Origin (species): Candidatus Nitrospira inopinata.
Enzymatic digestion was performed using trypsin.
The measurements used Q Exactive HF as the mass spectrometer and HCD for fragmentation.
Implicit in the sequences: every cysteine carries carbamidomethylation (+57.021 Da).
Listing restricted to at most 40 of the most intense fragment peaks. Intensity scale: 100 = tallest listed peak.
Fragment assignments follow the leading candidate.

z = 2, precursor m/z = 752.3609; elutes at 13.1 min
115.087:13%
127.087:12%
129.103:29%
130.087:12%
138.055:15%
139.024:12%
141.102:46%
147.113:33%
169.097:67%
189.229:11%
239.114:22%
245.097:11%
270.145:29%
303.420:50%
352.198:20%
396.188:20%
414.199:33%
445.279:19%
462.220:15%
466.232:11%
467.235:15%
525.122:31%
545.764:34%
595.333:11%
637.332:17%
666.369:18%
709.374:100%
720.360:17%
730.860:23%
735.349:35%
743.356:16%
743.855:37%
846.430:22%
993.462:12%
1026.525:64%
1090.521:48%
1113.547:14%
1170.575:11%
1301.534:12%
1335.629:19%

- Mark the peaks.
  y1 = 147.113, y4 = 445.279, y8 = 846.430, y9 = 993.462, y10 = 1090.521, y10++ = 545.764, y13 = 1335.629, b2 = 169.097, b3 = 270.145, b5 = 414.199, y1-H2O = 129.103, y1-NH3 = 130.087, y10-CH4SO = 1026.525, y11-CH4SO = 1113.547, y12-CH4SO = 1170.575, b5-H2O = 396.188, a2 = 141.102, p-CH4SO++ = 720.360, p-H2O++ = 743.356, int PM(+15.99) = 245.097

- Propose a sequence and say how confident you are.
  PATGSPM(+15.99)GNTEANLK (0.99)

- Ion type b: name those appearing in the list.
  b2, b3 and b5.

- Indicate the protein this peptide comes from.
  Rubrerythrin (rbr, A0A0S4KSY1), residues 71 to 85.

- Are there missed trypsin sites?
  No site was missed.